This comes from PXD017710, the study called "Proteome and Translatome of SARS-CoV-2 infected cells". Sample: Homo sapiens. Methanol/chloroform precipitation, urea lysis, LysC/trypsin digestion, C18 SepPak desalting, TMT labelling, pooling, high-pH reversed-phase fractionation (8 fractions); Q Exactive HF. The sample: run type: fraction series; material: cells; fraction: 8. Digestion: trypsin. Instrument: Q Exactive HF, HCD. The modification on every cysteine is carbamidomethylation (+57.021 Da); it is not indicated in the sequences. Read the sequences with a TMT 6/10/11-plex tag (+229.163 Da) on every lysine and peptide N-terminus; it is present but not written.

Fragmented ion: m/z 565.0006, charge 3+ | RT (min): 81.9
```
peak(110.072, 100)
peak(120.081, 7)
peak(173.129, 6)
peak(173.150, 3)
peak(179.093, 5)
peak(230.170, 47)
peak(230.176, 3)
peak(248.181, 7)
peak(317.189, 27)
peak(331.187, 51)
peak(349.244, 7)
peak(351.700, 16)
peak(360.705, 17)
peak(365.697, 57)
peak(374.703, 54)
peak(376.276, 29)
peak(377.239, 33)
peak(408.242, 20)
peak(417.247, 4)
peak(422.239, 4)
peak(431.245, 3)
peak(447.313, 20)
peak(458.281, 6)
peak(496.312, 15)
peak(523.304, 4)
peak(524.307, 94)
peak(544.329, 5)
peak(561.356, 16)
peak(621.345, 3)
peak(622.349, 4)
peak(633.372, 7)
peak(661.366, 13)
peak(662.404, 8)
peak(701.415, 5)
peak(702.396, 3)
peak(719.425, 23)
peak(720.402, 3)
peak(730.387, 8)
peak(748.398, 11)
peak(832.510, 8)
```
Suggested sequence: FFHSLLGTNAK (0.99)
Calculated mass: 1691.9765 Da
Mass error: +2.1 ppm
Intensity explained: 88%
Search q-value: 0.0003
Source protein: Histamine N-methyltransferase (HNMT, P50135)
Location: 157-167
Species: Homo sapiens
Precursor neutral mass: 1691.980 Da
Residues whose order the peaks leave open: none
Fragment assignments: 110.07 = imm H, 120.08 = imm F, 230.17 = cleaved tag, 331.19 = b3++, 349.24 = a1, 351.70 = y5-NH3++, 365.70 = b4-H2O++, 374.70 = b4++, 376.28 = y1, 377.24 = b1, 408.24 = y6-NH3++, 422.24 = b5-H2O++, 431.25 = b5++, 447.31 = y2, 496.31 = a2, 524.31 = b2, 544.33 = y3-NH3, 561.36 = y3, 633.37 = a3, 661.37 = b3, 662.40 = y4, 701.42 = y5-H2O, 702.40 = y5-NH3, 719.43 = y5, 720.40 = a4, 730.39 = b4-H2O, 748.40 = b4, 832.51 = y6